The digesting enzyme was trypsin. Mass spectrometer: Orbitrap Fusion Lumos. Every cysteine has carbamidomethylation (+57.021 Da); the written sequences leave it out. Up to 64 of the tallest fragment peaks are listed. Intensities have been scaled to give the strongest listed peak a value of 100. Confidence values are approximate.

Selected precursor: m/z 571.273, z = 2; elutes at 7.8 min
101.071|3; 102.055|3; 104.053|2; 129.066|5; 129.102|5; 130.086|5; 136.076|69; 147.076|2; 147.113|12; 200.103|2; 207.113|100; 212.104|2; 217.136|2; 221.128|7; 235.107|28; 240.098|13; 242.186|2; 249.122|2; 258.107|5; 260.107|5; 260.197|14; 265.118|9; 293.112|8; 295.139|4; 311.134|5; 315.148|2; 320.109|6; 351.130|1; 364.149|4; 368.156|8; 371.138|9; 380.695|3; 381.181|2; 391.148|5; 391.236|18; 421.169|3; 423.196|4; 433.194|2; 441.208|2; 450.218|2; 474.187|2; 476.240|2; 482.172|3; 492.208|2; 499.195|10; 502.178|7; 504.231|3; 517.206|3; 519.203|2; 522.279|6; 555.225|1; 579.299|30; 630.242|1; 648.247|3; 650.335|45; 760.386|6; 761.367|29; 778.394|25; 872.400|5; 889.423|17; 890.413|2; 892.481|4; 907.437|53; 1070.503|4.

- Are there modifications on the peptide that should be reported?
  No, none to report.

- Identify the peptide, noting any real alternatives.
  AYEQAGMMLK [secure, 99%]

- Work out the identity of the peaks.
  - immonium Q, 101.071
- immonium E, 102.055
- immonium M, 104.053
- AG internal, 129.066
- y1-H2O, 129.102
- y1-NH3, 130.086
- immonium Y, 136.076
- y1, 147.113
- QA internal, 200.103
- a2, 207.113
- b2, 235.107
- EQ-H2O internal, 240.098
- y2-H2O, 242.186
- EQ internal, 258.107
- AGM internal, 260.107
- y2, 260.197
- YE-CO internal, 265.118
- YE internal, 293.112
- GMM internal, 320.109
- b3, 364.149
- AGMM internal, 391.148
- y3, 391.236
- YEQ internal, 421.169
- GMML internal, 433.194
- b4, 492.208
- y4, 522.279
- y5, 579.299
- y6, 650.335
- y7-NH3, 761.367
- y7, 778.394
- y8-H2O, 889.423
- y8-NH3, 890.413
- y8, 907.437
- y9, 1070.503

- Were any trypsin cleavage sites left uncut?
  There are none.